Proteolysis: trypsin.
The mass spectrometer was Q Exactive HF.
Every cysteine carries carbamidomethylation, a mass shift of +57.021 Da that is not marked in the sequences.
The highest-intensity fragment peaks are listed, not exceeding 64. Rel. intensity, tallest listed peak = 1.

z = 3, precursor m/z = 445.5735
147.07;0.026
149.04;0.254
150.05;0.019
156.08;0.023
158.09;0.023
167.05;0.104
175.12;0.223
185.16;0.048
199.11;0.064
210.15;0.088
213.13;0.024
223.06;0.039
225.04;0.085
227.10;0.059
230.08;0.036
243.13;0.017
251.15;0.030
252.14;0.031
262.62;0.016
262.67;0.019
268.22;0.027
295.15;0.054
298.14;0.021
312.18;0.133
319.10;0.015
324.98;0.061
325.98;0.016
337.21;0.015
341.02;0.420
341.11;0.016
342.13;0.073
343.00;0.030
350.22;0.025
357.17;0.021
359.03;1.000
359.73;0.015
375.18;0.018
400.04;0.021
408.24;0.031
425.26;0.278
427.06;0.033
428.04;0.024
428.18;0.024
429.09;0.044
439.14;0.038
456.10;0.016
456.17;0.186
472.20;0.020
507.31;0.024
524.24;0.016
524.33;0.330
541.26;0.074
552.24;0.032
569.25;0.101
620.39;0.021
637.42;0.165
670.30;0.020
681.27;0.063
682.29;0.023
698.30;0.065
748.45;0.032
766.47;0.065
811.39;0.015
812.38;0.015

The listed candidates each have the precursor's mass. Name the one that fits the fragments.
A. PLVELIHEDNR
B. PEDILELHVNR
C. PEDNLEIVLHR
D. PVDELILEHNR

C - PEDNLEIVLHR. The number of matched b and y ions is 2 for A, 3 for B, 14 for C and 1 for D.

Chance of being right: 99%
Fragment matches: 158.09 y1-NH3, 175.12 y1, 199.11 a2, 213.13 y3^2+, 227.10 b2, 243.13 internal-LE, 251.15 internal-LH, 262.67 y4^2+, 295.15 y2-NH3, 312.18 y2, 342.13 b3, 350.22 internal-VLH, 408.24 y3-NH3, 425.26 y3, 439.14 b4-NH3, 456.17 b4, 472.20 internal-EDNL, 507.31 y4-NH3, 524.33 y4, 541.26 a5, 552.24 b5-NH3, 569.25 b5, 620.39 y5-NH3, 637.42 y5, 670.30 a6, 681.27 b6-NH3, 698.30 b6, 748.45 y6-H2O, 766.47 y6, 811.39 b7